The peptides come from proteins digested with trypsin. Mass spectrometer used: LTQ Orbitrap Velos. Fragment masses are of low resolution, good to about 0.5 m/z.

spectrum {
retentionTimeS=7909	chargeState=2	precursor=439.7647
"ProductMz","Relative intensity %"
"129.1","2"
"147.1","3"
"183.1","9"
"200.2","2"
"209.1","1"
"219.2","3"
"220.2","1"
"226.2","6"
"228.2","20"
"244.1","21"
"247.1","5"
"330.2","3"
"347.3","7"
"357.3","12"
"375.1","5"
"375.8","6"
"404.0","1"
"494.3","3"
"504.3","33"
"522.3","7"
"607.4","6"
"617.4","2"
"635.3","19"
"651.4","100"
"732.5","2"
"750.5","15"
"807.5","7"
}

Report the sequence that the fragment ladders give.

The uncharged mass of the precursor at m/z 439.7647 (2+) is 877.515 Da.

y series, read from the C-terminus, beginning at water plus a proton (19.018):
y1 147.1: +128.1 = K/Q
y2 244.1: +97.0 = P
y3 357.3: +113.2 = L/I
y4 504.3: +147.0 = F
y5 651.4: +147.1 = F
y6 750.5: +99.1 = V
y7 807.5: +57.0 = G
Whole peptide (MH+) minus the last y ion: 71.0 = A

b series | from N-terminus | start H+ (1.007):
b? 228.2: +227.2 = a gap that may be A + R, or K/Q + V, or L/I + N (this step gives no order)
b? 375.1: +146.9 = F
b? 522.3: +147.2 = F
b? 635.3: +113.0 = L/I
Gap between the last b ion and the whole peptide (MH+, less water): 225.2 = a gap that may be K/Q + P (this step gives no order)

The matched peptide is AGVFFLPK, calculated mass 877.506 Da. The masses do not tell L from I or K from Q, so that choice is not read from the ladders.

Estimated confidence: almost certain, 99%
Peak annotations: 147.1 (y1); 244.1 (y2); 357.3 (y3); 504.3 (y4); 651.4 (y5); 750.5 (y6); 375.8 (y6 2+); 807.5 (y7); 228.2 (b3); 375.1 (b4); 522.3 (b5); 635.3 (b6); 226.2 (y2-H2O); 617.4 (b6-H2O); 200.2 (a3); 347.3 (a4); 494.3 (a5); 607.4 (a6)